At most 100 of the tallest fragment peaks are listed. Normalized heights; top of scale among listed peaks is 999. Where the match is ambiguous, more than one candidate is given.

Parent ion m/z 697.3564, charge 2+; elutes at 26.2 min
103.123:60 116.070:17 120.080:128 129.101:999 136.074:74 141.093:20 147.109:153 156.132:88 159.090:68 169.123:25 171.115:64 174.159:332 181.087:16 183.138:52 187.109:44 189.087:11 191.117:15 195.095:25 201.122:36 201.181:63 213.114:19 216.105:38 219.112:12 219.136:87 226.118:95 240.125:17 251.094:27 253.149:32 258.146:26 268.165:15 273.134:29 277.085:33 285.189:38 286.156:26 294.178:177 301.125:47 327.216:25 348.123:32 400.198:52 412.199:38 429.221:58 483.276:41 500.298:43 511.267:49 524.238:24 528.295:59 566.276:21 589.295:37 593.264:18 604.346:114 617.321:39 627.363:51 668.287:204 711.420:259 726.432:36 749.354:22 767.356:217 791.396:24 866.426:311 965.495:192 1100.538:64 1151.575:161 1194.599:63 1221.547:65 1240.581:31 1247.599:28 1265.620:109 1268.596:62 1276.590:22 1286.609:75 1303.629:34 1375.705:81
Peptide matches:
- KNWVVVGSDDFK, 0.99
Mods: none
Calculated monoisotopic mass: 1392.7038 Da
Precursor mass error: -4.0 ppm
Matched intensity: 55%
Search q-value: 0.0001
Fragment assignments: 120.080 (immonium F), 129.101 (y1-H2O), 159.090 (immonium W), 226.118 (b2-NH3), 294.178 (y2), 400.198 (NWV internal), 412.199 (b3-NH3), 429.221 (b3), 500.298 (a4), 511.267 (b4-NH3), 524.238 (y4), 528.295 (b4), 593.264 (y5-H2O), 627.363 (b5), 668.287 (y6), 726.432 (b6), 749.354 (y7-H2O), 767.356 (y7), 866.426 (y8), 965.495 (y9), 1100.538 (b10), 1151.575 (y10), 1247.599 (b11), 1265.620 (y11)

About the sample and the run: For digestion, trypsin was used.